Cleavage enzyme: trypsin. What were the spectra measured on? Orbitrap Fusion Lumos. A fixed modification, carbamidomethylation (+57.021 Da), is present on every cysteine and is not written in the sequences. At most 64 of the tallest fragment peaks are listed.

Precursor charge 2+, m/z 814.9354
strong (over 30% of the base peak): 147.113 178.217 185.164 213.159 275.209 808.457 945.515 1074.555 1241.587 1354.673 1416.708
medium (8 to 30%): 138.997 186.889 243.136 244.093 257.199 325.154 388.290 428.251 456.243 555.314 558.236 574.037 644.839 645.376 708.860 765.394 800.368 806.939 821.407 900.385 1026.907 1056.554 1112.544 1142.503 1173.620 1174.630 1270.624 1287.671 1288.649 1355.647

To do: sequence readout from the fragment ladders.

Precursor m/z 814.9354, charge 2+, neutral mass 1627.856 Da.

Start at 19.018 (water plus a proton) and follow the y series from the C-terminus:
y1 147.113: +128.095 = K
y2 275.209: +128.096 = K
y3 388.290: +113.081 = L/I
y 808.457: +420.167 = an open gap
y 945.515: +137.058 = H
y 1074.555: +129.040 = E
y 1173.620: +99.065 = V
y 1287.671: +114.051 = N
y 1416.708: +129.037 = E
Last y ion to MH+: 212.16 = a gap that could be L/I + V

In the b series, reading runs from the N-terminus and begins at a proton (1.007):
b2 213.159: +212.152 = a gap that could be L/I + V
b4 456.243: +243.084 = a gap that could be D + Q, or E + N, or G + W
b5 555.314: +99.071 = V
b7 821.407: +266.093 = a gap that could be E + H
b9 1112.544: +291.137 = a gap that could be Q + Y
b10 1241.587: +129.043 = E
b11 1354.673: +113.086 = L/I
From the end of the b ladder to the whole peptide (MH+, less water): 256.18 = possibly K + K

Result: [212.152 Da]ENVEH[291.137 Da]ELKK, incomplete where a mass is shown. L is written for L/I.

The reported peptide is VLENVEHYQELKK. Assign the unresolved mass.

The gap of 212.152 is VL, calculated 212.152.
The gap of 291.137 is YQ, calculated 291.122.
Whole peptide: calculated 1627.857 Da, measured 1627.856.

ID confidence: 0.99
Explained peaks: 147.113 -> y1, 275.209 -> y2, 388.290 -> y3, 808.457 -> y6, 945.515 -> y7, 1074.555 -> y8, 1173.620 -> y9, 1287.671 -> y10, 1416.708 -> y11, 708.860 -> y11^2, 765.394 -> y12^2, 213.159 -> b2, 456.243 -> b4, 555.314 -> b5, 821.407 -> b7, 1112.544 -> b9, 1241.587 -> b10, 1354.673 -> b11, 257.199 -> y2-H2O, 1056.554 -> y8-H2O, 1270.624 -> y10-NH3, 185.164 -> a2, 428.251 -> a4, 243.136 -> LE internal, 244.093 -> EN internal, 1174.630 -> y9 iso1